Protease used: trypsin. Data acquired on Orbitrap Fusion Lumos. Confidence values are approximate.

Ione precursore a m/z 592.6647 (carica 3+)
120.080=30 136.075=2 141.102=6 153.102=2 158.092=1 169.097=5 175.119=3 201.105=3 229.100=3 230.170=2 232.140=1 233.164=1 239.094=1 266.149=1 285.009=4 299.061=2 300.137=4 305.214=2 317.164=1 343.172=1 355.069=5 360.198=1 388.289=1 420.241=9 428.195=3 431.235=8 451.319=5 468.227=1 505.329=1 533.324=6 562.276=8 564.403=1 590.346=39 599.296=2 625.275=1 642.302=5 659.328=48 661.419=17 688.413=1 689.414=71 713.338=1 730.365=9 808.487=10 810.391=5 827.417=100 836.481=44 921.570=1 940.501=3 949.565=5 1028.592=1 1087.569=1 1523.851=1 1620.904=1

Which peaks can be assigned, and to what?
175.12 -> y1, 232.14 -> y2, 360.20 -> y3, 431.24 -> y4, 562.28 -> y5, 659.33 -> y6, 730.37 -> y7, 827.42 -> y8, 940.50 -> y9, 1087.57 -> y10, 420.24 -> b1, 533.32 -> b2, 590.35 -> b3, 689.41 -> b4, 836.48 -> b5, 949.57 -> b6, 158.09 -> y1-NH3, 343.17 -> y3-NH3, 642.30 -> y6-NH3, 713.34 -> y7-NH3, 810.39 -> y8-NH3, 505.33 -> a2, 661.42 -> a4, 808.49 -> a5, 921.57 -> a6, 141.10 -> internal-PA-CO, 169.10 -> internal-PA, 201.11 -> internal-PM-CO, 229.10 -> internal-PM, 266.15 -> internal-PAP, 300.14 -> internal-APM, 428.20 -> internal-PMAQ, 468.23 -> internal-PAPMA, 120.08 -> immonium F, 305.21 -> intact tag

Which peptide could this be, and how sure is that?
[TMTpro]-DLGVFIPAPMAQGR
Confidence: secure
Not ruled out: nothing close

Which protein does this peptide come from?
Eukaryotic translation initiation factor 4 gamma 2 (Eif4g2, Q62448), residues 333 to 346.

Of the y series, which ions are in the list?
y1, y2, y3, y4, y5, y6, y7, y8, y9 and y10.

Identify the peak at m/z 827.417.
The ion observed at m/z 827.417 is y8. It represents the last 8 residues (PAPMAQGR), charge 1+.